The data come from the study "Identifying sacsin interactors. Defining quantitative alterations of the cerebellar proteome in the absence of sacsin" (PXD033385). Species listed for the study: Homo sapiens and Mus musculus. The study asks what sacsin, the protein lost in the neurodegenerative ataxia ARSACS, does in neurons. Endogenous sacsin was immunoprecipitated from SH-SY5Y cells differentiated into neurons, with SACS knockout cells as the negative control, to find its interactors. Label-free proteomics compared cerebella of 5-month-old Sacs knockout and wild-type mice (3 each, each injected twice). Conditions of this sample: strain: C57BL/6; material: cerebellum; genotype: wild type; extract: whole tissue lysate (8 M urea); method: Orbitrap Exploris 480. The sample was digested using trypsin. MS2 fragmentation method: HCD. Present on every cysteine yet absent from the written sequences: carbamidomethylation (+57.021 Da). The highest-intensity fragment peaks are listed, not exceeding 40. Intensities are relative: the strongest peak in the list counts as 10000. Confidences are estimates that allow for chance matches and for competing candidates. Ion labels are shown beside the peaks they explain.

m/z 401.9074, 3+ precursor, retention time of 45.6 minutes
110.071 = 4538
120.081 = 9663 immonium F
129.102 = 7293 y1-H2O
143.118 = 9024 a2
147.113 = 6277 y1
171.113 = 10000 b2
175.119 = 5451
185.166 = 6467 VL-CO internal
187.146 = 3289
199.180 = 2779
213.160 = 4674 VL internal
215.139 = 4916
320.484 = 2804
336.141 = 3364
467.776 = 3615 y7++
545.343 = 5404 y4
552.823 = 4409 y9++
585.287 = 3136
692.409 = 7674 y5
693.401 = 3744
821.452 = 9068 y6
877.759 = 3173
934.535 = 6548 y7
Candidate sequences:
* VAVLEFELRK, probability 99%
Mods: none | Calculated mass: 1202.7023 Da | Mass error: -1.6 ppm | Matched intensity: 71% | Cleavages seen: 7 of 9 | Measured neutral mass: 1202.700 Da